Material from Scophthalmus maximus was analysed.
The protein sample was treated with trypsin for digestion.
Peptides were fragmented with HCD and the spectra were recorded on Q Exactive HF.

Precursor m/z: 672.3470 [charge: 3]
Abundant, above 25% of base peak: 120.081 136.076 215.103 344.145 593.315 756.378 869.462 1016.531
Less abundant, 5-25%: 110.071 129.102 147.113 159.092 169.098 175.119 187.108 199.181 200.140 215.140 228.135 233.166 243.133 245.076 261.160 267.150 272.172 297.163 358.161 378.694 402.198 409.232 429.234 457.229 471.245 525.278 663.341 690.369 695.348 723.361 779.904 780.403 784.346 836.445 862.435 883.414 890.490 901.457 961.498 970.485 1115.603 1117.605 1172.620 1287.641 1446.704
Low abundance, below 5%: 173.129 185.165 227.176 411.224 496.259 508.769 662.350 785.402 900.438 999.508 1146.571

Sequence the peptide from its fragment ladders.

The precursor m/z of 672.3470 at charge 3+ translates to a neutral mass of 2014.019 Da.

The y ions, taken from the C-terminus, build up from water plus a proton (19.018):
y1 175.119: +156.101 = R
y2 272.172: +97.053 = P
y3 409.232: +137.060 = H
y4 496.259: +87.027 = S
y5 593.315: +97.056 = P
y6 756.378: +163.063 = Y
y7 869.462: +113.084 = L/I
y8 1016.531: +147.069 = F
y9 1115.603: +99.072 = V
y10 1172.620: +57.017 = G
y11 1287.641: +115.021 = D
End of the y ladder to MH+: 727.39 = unidentified residues

The b ions, taken from the N-terminus, build up from a proton (1.007):
b2 215.103: +214.096 = tentatively D + V, order unknown
b3 344.145: +129.042 = E
b4 457.229: +113.084 = L/I
b? 900.438: +443.209 = unidentified residues
b? 999.508: +99.070 = V
b? 1146.571: +147.063 = F

b 457.229 plus y 1287.641 differs from the neutral mass plus two protons by 271.16 = unidentified residues

That gives [214.096 Da]EL[271.16 Da]DGVFLYPSHPR; these steps do not settle the rest. Leu and Ile weigh the same, so both are written L.

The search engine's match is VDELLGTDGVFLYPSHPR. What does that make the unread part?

- VD: calculated 214.095, observed 214.096
- LGT: calculated 271.153, observed 271.16
Calculated mass 2014.016 Da; observed 2014.019 Da.

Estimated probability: 0.99
Marked peaks: [(175.119, "y(1)+"), (272.172, "y(2)+"), (409.232, "y(3)+"), (496.259, "y(4)+"), (593.315, "y(5)+"), (297.163, "y(5)++"), (756.378, "y(6)+"), (378.694, "y(6)++"), (869.462, "y(7)+"), (1016.531, "y(8)+"), (508.769, "y(8)++"), (1115.603, "y(9)+"), (1172.620, "y(10)+"), (1287.641, "y(11)+"), (723.361, "y(13)++"), (779.904, "y(14)++"), (836.445, "y(15)++"), (215.103, "b(2)+"), (344.145, "b(3)+"), (457.229, "b(4)+"), (900.438, "b(9)+"), (999.508, "b(10)+"), (1146.571, "b(11)+"), (187.108, "a(2)+"), (429.234, "a(4)+"), (199.181, "internal-LL-CO"), (215.140, "internal-EL-CO"), (227.176, "internal-LL"), (233.166, "internal-FL-CO"), (243.133, "internal-EL"), (245.076, "internal-DE"), (261.160, "internal-FL"), (358.161, "internal-DEL"), (471.245, "internal-DELL"), (110.071, "Imm-H"), (120.081, "Imm-F"), (136.076, "Imm-Y"), (780.403, "y(14)++ isotope")]